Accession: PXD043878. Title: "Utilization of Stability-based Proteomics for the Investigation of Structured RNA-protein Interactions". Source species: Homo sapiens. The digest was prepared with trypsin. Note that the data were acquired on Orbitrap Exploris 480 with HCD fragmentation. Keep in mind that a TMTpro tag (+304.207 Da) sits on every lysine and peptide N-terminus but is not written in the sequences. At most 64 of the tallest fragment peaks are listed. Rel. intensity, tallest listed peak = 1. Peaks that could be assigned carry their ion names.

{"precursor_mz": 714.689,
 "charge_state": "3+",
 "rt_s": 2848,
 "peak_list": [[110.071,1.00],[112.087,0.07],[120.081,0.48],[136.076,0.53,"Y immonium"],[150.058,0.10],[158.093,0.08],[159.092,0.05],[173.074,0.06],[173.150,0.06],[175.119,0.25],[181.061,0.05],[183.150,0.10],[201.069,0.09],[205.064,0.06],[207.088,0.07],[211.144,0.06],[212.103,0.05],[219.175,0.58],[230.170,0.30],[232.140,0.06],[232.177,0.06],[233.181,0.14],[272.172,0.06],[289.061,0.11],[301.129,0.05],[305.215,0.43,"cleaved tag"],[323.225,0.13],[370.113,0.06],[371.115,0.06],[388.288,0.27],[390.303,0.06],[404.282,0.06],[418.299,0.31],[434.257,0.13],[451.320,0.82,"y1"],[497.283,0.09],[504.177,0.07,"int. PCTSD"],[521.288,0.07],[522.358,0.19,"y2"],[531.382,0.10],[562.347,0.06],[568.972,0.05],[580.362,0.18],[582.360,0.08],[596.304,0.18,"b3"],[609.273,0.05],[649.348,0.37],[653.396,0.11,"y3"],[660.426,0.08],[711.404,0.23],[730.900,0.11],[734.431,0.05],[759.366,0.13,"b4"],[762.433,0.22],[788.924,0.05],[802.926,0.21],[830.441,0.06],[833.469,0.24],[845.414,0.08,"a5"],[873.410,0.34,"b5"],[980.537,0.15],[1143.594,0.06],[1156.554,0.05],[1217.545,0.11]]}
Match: CTSYNIPCTSDMAK (confidence 99%)
Mods: only the fixed ones
Elemental formula: C78[13C]14H150N18[15N]4O29S3
Theoretical neutral mass: 2141.0452 Da
Explained intensity: 27%
Backbone bonds with an ion: 6 of 13
From protein: Protein transport protein Sec24C (SEC24C, P53992)
Position in protein: 376-389
Organism: Homo sapiens
Observed mass: 2141.045 Da
Residues whose order the peaks leave open: C1-S3, I6-D11